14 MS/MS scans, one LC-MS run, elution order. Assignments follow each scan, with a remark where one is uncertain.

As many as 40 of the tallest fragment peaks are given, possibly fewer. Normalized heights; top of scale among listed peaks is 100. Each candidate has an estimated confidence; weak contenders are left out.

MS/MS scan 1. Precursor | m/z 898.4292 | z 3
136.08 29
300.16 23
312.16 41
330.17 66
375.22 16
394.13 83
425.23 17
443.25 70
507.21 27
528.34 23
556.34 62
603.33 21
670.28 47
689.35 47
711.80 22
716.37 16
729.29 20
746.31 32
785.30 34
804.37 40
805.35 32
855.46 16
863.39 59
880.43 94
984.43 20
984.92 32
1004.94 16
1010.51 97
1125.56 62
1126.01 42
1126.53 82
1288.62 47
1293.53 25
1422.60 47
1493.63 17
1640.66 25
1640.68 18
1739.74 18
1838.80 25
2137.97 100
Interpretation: LSELLGLEVVM(+15.99)APDC(+305.07)IGQEVEK, 0.85
Neutral mass: 2692.266 Da
Assigned peaks: 300.16 (GLE internal), 312.16 (b3-H2O+), 330.17 (b3+), 375.22 (y3+), 425.23 (b4-H2O+), 443.25 (b4+), 528.34 (a5+), 556.34 (b5+), 689.35 (y6+), 711.80 (y10++), 984.43 (y15++), 1126.01 (y18++), 1422.60 (y10+), 1493.63 (y11+), 1640.66 (y12+), 1739.74 (y13+), 1838.80 (y14+), 2137.97 (y17+)

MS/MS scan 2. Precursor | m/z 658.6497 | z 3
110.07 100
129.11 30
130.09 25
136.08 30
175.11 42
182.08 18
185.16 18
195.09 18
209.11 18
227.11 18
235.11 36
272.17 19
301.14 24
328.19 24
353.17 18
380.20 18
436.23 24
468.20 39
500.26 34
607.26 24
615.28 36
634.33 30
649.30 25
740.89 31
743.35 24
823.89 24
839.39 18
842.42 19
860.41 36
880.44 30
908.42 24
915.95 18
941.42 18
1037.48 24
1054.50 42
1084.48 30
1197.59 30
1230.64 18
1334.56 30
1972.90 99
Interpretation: AAALSPKLS(+79.97)PDVQDNNPR as its M+1 isotope, 0.50; alternatively AAALS(+79.97)PKLSPDVQDNNPR as its M+1 isotope, 0.40
Neutral mass: 1972.927 Da (M+1 peak)
Assigned peaks for the leading candidate: 272.17 (y2+), 500.26 (y4+), 615.28 (y5+), 743.35 (y6+), 823.89 (y14++), 842.42 (y7+), 880.44 (y15++), 915.95 (y16++), 1037.48 (y9-NH3+), 1054.50 (y9+), 1230.64 (b12+), 1334.56 (y11+)

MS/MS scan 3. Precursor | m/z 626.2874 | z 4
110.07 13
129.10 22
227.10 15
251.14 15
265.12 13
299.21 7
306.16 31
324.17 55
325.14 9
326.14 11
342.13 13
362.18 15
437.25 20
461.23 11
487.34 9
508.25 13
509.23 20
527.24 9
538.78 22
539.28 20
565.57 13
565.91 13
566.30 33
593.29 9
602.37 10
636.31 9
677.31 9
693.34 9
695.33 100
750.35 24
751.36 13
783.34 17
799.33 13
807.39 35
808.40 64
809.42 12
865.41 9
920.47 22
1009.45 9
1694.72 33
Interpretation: SVHIEEIPEDNTAGC(+305.07)DAIRK, 0.35
Neutral mass: 2501.120 Da
Assigned peaks: 110.07 (imm(H)), 129.10 (y1-H2O+), 227.10 (PE internal), 306.16 (b3-H2O+), 324.17 (b3+), 342.13 (PED internal), 437.25 (b4+), 487.34 (y4+), 565.57 (y13+++), 566.30 (b5+), 602.37 (y5+), 677.31 (y10++), 695.33 (b6+), 799.33 (y12++), 1694.72 (y13+)

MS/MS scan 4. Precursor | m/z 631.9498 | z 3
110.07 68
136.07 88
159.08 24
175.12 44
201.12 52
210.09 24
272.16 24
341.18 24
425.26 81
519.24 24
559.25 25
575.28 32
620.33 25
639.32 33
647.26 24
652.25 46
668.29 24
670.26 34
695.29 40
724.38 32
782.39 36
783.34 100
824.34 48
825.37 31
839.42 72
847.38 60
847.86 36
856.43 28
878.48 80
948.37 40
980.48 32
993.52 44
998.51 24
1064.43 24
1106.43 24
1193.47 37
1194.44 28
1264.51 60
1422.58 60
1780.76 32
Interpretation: LSSALSAASSAC(+305.07)DHIR, 0.85
Neutral mass: 1892.828 Da
Assigned peaks: 110.07 (imm(H)), 175.12 (y1+), 201.12 (b2+), 341.18 (b4-H2O+), 425.26 (y3+), 847.38 (y14++), 948.37 (y5+), 1106.43 (y7+), 1193.47 (y8+), 1264.51 (y9+), 1422.58 (y11+), 1780.76 (y15+)

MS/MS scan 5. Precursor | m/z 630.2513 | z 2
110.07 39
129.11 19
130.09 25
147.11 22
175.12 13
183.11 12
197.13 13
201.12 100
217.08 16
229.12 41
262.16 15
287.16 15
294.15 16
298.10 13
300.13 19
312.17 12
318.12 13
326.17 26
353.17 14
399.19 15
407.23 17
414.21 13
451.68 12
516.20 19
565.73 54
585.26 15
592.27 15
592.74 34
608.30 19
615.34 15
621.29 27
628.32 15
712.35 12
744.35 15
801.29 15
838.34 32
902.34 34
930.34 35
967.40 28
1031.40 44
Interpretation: DLTDC(+305.07)LM(+15.99)K, 0.85
Neutral mass: 1258.488 Da
Assigned peaks: 147.11 (y1+), 201.12 (a2+), 229.12 (b2+), 294.15 (y2+), 407.23 (y3+), 516.20 (y6++), 930.34 (y5+), 1031.40 (y6+)

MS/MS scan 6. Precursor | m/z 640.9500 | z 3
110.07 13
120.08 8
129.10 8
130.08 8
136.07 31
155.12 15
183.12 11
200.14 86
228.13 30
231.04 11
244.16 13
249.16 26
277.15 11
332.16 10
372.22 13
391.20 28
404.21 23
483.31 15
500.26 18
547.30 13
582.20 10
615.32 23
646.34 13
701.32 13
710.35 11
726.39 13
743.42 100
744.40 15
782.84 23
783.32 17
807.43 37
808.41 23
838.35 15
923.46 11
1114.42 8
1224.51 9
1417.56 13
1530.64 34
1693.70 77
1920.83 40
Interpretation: NLYLSC(+305.07)DPYM(+15.99)RPK, 0.85
Neutral mass: 1919.828 Da
Assigned peaks: 129.10 (y1-H2O+), 136.07 (imm(Y)), 200.14 (a2+), 228.13 (b2+), 244.16 (y2+), 249.16 (LY-CO internal), 277.15 (LY internal), 391.20 (b3+), 404.21 (y6++), 547.30 (y4+), 743.42 (y6-CH4SO+), 807.43 (y6+), 838.35 (y11-H2O++), 1114.42 (b7+), 1417.56 (y9+), 1530.64 (y10+), 1693.70 (y11+), 1920.83 (precursor+)

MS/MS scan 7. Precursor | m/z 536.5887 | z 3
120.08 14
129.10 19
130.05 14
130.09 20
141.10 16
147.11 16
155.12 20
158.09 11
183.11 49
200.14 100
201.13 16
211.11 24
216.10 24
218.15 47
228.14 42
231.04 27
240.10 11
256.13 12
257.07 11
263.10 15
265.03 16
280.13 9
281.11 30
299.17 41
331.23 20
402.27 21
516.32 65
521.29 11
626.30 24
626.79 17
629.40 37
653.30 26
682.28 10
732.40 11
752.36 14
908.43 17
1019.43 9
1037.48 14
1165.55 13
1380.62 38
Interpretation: NLSQQC(+305.07)LNALAK, 0.90
Neutral mass: 1606.744 Da
Assigned peaks: 129.10 (y1-H2O+), 130.09 (y1-NH3+), 200.14 (a2+), 211.11 (b2-NH3+), 216.10 (SQ internal), 218.15 (y2+), 228.14 (b2+), 331.23 (y3+), 402.27 (y4+), 516.32 (y5+), 629.40 (y6+), 1037.48 (y7+), 1165.55 (y8+), 1380.62 (y10+)

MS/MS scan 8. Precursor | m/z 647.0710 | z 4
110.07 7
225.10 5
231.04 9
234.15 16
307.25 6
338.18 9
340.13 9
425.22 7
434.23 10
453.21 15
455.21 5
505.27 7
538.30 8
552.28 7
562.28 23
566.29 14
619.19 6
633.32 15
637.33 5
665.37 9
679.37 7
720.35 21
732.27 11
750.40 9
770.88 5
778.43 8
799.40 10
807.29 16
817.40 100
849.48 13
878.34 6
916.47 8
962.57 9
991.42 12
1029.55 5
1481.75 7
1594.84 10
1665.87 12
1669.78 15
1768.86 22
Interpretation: IC(+305.07)DGILALLDSHLVPSAGAAESK, 0.85
Neutral mass: 2584.255 Da
Assigned peaks: 110.07 (imm(H)), 225.10 (SH internal), 234.15 (y2+), 338.18 (SHL internal), 434.23 (y4+), 453.21 (LDSH internal), 505.27 (y5+), 562.28 (y6+), 619.19 (b3-H2O+), 633.32 (y7+), 720.35 (y8+), 799.40 (y9-H2O+), 807.29 (b5+), 817.40 (y9+), 916.47 (y10+), 991.42 (b7+), 1029.55 (y11+), 1481.75 (y15+), 1594.84 (y16+), 1665.87 (y17+), 1669.78 (b13+), 1768.86 (b14+)

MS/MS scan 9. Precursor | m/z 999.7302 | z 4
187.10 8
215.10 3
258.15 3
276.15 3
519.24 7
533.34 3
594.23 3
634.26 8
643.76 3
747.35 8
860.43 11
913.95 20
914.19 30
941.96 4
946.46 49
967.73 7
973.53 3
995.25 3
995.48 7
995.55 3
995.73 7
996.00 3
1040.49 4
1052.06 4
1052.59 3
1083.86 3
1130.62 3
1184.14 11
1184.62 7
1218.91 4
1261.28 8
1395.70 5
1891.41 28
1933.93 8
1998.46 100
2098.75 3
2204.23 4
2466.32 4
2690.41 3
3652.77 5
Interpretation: DVPC(+305.07)ETDQLSHVYTLIIRPDATYSILIDNEEK, 0.35
Neutral mass: 3994.892 Da
Assigned peaks: 187.10 (a2+), 215.10 (b2+), 258.15 (y2-H2O+), 276.15 (y2+), 519.24 (y4+), 634.26 (y5+), 747.35 (y6+), 860.43 (y7+), 973.53 (y8+), 995.48 (precursor-NH3++++), 995.55 (y17++), 995.73 (precursor-NH3++++ iso1), 1052.06 (y18++), 1083.86 (b26+++), 1184.14 (y20++), 1261.28 (y30+++), 1395.70 (y12+), 1891.41 (y30++), 1998.46 (precursor++), 2466.32 (y21+), 2690.41 (y23+)

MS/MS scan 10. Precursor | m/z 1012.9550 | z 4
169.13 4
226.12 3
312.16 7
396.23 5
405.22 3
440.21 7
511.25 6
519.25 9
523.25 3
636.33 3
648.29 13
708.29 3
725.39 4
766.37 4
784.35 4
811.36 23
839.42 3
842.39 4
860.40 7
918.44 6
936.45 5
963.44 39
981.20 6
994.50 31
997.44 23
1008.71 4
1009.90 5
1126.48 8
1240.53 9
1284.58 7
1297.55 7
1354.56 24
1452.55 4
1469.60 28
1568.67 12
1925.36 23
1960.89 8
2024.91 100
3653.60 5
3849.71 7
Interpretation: no confident match
Neutral mass: 4047.791 Da

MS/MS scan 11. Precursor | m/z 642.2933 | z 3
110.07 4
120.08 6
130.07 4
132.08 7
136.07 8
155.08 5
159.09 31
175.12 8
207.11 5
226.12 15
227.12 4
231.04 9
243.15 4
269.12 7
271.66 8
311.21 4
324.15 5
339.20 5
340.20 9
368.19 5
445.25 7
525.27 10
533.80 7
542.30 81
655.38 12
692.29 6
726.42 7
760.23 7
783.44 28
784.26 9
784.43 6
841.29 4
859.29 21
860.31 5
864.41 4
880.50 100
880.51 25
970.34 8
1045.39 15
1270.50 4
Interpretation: C(+305.07)SYTVWPGALPGGGVR, 0.85
Neutral mass: 1923.858 Da
Assigned peaks: 136.07 (imm(Y)), 155.08 (PG internal), 159.09 (imm(W)), 175.12 (y1+), 226.12 (PGA internal), 227.12 (PGA internal iso1), 269.12 (PGGG internal), 271.66 (y6++), 339.20 (PGAL internal), 368.19 (PGGGV internal), 445.25 (y5+), 525.27 (y6-NH3+), 533.80 (y11++), 542.30 (y6+), 655.38 (y7+), 726.42 (y8+), 760.23 (b4+), 783.44 (y9+), 841.29 (b5-H2O+), 859.29 (b5+), 880.50 (y10+), 1045.39 (b6+), 1270.50 (b9+)

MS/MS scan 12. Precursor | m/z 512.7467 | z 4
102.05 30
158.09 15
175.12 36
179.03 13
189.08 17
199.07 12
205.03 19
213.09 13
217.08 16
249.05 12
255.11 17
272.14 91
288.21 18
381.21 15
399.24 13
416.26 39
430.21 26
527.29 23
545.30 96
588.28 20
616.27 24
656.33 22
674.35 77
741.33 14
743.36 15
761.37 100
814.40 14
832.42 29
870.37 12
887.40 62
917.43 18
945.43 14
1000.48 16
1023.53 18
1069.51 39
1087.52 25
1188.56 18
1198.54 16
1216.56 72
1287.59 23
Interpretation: R(+0.98)NSRGEGEISEASEEQIR, 0.85
Neutral mass: 2046.958 Da
Assigned peaks: 102.05 (imm(E)), 158.09 (y1-NH3+), 175.12 (y1+), 199.07 (SE-H2O internal), 217.08 (SE internal), 255.11 (b2-NH3+), 272.14 (b2+), 288.21 (y2+), 399.24 (y3-NH3+), 416.26 (y3+), 430.21 (SRGE internal), 527.29 (y4-H2O+), 545.30 (y4+), 656.33 (y5-H2O+), 674.35 (y5+), 741.33 (b7-NH3+), 743.36 (y6-H2O+), 761.37 (y6+), 814.40 (y7-H2O+), 832.42 (y7+), 870.37 (b8-NH3+), 887.40 (b8+), 1000.48 (b9+), 1069.51 (b10-H2O+), 1087.52 (b10+), 1188.56 (a11+), 1198.54 (b11-H2O+), 1216.56 (b11+), 1287.59 (b12+)

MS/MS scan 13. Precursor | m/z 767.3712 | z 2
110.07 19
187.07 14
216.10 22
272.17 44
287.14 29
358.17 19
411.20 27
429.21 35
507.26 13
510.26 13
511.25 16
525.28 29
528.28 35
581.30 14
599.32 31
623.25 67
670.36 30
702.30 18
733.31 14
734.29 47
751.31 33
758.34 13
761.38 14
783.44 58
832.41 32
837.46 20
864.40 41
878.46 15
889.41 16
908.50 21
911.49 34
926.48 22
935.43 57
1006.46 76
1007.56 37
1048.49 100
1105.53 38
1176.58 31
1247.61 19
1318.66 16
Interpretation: SQAAAVAAIQPSS(+79.97)PR, 0.90; alternatively SQAAAVAAIQPS(+79.97)SPR, 0.05
Neutral mass: 1532.728 Da
Assigned peaks for the leading candidate: 216.10 (b2+), 272.17 (y2+), 287.14 (b3+), 358.17 (b4+), 411.20 (b5-H2O+), 429.21 (b5+), 510.26 (b6-H2O+), 511.25 (b6-NH3+), 525.28 (y5-H3PO4+), 528.28 (b6+), 581.30 (b7-H2O+), 599.32 (b7+), 623.25 (y5+), 670.36 (b8+), 733.31 (y6-H2O+), 734.29 (y6-NH3+), 751.31 (y6+), 783.44 (b9+), 837.46 (y8-H3PO4+), 864.40 (y7+), 908.50 (y9-H3PO4+), 911.49 (b10+), 935.43 (y8+), 1006.46 (y9+), 1007.56 (y10-H3PO4+), 1105.53 (y10+), 1176.58 (y11+), 1247.61 (y12+), 1318.66 (y13+)

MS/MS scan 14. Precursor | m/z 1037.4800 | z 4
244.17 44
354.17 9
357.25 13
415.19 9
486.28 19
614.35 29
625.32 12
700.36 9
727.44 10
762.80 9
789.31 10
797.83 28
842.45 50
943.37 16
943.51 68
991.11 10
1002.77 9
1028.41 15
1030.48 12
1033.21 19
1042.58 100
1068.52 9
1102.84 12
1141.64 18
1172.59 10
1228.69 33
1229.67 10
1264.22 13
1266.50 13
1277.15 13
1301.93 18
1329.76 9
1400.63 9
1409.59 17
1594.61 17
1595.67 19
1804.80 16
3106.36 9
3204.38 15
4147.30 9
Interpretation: SRDC(+305.07)TVDLAEQAPLPTSEPDNSDATSVVTDLQELPK, 0.35
Neutral mass: 4145.891 Da
Assigned peaks: 244.17 (y2+), 357.25 (y3+), 614.35 (y5+), 625.32 (PLPTSE internal), 727.44 (y6+), 789.31 (b12-NH3++), 797.83 (b12++), 842.45 (y7+), 943.51 (y8+), 1033.21 (precursor-NH3++++), 1042.58 (y9+), 1141.64 (y10+), 1228.69 (y11+), 1266.50 (b9+), 1277.15 (y24++), 1409.59 (b24++), 1804.80 (b14+), 3204.38 (b28+)

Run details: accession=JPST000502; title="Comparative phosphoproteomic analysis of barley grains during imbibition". The study asks how after-ripening, which reduces grain dormancy, changes phosphosignaling in barley embryos during water imbibition. Freshly harvested and after-ripened half-grains were imbibed for 0, 1, 3 and 10 h, and the phosphoproteomes of the dissected embryos were compared. Experimental condition: organism: Hordeum vulgare; strain: Golden Promise; material: embryo; extract: phosphopeptide enrichment (HAMMOC, titania). Proteolysis was carried out with trypsin. Tandem mass spectra were obtained on TripleTOF 5600.